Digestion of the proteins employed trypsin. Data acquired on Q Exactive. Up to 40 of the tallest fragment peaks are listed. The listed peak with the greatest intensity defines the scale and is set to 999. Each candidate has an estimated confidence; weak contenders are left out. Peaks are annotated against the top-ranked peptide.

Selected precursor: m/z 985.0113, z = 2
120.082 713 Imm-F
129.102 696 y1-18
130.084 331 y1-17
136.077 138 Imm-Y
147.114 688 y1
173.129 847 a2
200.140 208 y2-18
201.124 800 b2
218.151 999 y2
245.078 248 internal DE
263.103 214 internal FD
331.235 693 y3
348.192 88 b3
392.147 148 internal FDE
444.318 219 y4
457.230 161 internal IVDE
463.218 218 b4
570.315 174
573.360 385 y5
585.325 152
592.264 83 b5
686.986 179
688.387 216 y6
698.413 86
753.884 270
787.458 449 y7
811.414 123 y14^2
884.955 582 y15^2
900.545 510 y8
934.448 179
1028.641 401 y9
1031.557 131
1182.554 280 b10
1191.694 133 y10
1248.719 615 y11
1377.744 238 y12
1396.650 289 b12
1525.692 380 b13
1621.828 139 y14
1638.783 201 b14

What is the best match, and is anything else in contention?
SLFDEEGYKIVDEILAK, almost certain, 99%

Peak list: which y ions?
y1, y2, y3, y4, y5, y6, y7, y8, y9, y10, y11, y12, y14 and y15.

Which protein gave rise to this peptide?
Phosphoglycerate kinase (GSPATT00023302001, A0E4B1), residues 247 to 263.